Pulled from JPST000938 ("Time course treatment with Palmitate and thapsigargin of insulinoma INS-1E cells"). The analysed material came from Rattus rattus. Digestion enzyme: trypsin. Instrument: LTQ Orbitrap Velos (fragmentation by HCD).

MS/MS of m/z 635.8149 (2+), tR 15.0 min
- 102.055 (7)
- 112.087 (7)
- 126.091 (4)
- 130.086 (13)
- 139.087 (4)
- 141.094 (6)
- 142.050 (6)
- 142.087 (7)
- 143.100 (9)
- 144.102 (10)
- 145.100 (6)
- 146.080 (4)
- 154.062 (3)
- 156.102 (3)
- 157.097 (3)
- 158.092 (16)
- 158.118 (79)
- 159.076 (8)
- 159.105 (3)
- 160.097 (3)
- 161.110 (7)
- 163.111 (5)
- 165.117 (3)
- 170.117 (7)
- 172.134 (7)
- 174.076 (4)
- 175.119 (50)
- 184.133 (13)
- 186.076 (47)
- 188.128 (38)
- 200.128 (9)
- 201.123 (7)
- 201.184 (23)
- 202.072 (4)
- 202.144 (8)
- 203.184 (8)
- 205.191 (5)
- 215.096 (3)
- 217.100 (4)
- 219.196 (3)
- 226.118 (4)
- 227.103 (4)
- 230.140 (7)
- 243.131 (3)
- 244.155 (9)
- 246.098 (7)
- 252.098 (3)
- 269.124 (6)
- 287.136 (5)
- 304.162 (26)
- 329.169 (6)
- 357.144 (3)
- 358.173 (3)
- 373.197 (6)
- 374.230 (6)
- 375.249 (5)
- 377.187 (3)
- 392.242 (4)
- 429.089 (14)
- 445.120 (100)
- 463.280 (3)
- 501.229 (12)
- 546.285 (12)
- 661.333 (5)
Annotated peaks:
175.119 y1
304.162 y2
546.285 y4
392.242 b1
463.280 b2
158.092 y1-NH3
287.136 y2-NH3
102.055 immonium E
112.087 immonium R-NH3
Match: (itraq8)-SAM(ox)DIEER - almost certain
PTMs: an iTRAQ 8-plex tag on the N-terminus and oxidation on M3 | Monoisotopic mass: 1269.6178 Da | Mass error: -2.0 ppm | Matched intensity: 18% | Cleavages seen: 5 of 7 | Precursor neutral mass: 1269.615 Da | Order taken from the database: M3-D4, I5-E6